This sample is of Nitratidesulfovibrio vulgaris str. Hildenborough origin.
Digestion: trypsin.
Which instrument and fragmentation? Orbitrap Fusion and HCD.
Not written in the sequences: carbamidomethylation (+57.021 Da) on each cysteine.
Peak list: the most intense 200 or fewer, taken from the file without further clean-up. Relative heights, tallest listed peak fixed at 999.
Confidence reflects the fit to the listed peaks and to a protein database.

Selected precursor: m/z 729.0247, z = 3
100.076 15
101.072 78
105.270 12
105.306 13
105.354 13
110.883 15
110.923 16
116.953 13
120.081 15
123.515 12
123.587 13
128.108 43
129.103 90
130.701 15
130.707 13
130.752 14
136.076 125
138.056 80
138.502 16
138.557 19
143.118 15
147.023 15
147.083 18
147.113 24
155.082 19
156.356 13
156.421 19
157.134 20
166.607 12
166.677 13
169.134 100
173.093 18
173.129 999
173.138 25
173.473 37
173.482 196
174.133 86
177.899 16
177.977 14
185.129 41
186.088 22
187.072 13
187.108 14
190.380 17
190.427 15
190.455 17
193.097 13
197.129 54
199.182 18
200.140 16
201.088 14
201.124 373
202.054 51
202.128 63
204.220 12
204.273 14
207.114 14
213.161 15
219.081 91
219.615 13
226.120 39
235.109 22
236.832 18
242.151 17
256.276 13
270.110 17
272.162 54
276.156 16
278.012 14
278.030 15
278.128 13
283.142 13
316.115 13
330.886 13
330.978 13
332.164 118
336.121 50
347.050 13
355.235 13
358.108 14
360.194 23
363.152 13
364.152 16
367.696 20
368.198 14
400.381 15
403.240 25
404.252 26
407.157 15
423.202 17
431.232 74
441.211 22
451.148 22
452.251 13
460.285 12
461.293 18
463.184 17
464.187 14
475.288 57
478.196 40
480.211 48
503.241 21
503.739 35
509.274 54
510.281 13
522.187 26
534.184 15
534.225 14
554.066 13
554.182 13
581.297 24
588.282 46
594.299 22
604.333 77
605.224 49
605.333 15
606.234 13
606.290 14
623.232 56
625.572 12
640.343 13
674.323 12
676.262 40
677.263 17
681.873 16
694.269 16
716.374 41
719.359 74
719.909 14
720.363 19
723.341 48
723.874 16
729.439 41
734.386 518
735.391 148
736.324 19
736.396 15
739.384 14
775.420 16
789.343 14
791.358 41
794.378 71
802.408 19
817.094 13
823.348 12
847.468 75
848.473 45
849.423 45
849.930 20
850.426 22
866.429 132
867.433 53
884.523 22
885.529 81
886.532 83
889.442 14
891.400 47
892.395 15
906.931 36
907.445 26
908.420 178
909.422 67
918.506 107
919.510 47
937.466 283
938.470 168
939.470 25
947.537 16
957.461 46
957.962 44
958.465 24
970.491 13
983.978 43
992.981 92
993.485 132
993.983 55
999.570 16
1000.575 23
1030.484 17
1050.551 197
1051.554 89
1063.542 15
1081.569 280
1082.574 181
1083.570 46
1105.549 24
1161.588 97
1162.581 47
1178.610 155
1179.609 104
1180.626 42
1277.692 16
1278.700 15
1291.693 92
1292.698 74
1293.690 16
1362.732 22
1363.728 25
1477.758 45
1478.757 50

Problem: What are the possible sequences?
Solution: TVATDGYDAIQIAFDEAKEK
Estimated confidence: firm, 99%
Lower-ranked matches: -

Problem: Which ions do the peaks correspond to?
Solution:
173.129 → a2
201.124 → b2
937.466 → y8
1050.551 → y9
938.470 → y8 13C
1178.610 → y10
993.485 → y18^2+ 13C
866.429 → y7
136.076 → immonium Y
1179.609 → y10 13C
1161.588 → y10-NH3
992.981 → y18^2+
1291.693 → y11
129.103 → y1-H2O
1051.554 → y9 13C
101.072 → immonium Q
604.333 → y5
719.359 → y6
1292.698 → y11 13C
202.128 → b2 13C
475.288 → y4
993.983 → y18^2+ 13C2
272.162 → b3
867.433 → y7 13C
1478.757 → y13 13C
336.121 → internal DGY
1162.581 → y10-NH3 13C
957.461 → y17^2+
849.423 → y15^2+
1477.758 → y13
957.962 → y17^2+ 13C
983.978 → y18-H2O^2+
185.129 → internal AI
906.931 → y16^2+
404.252 → y3
939.470 → y8 13C2
1363.728 → y12 13C
147.113 → y1
958.465 → y17^2+ 13C2
581.297 → y10-NH3^2+
451.148 → internal DGYD
1362.732 → y12
850.426 → y15^2+ 13C2
157.134 → internal AI-CO
849.930 → y15^2+ 13C
155.082 → internal AT-H2O
720.363 → y6 13C
173.093 → internal AT
242.151 → internal IQ
463.184 → internal AFDE
681.873 → y12^2+
276.156 → y2
200.140 → internal AK
407.157 → internal GYDA
120.081 → immonium F
605.333 → y5 13C
739.384 → y13^2+
201.088 → internal EA
355.235 → internal IQI
316.115 → internal DEA
187.072 → internal DA
823.348 → b8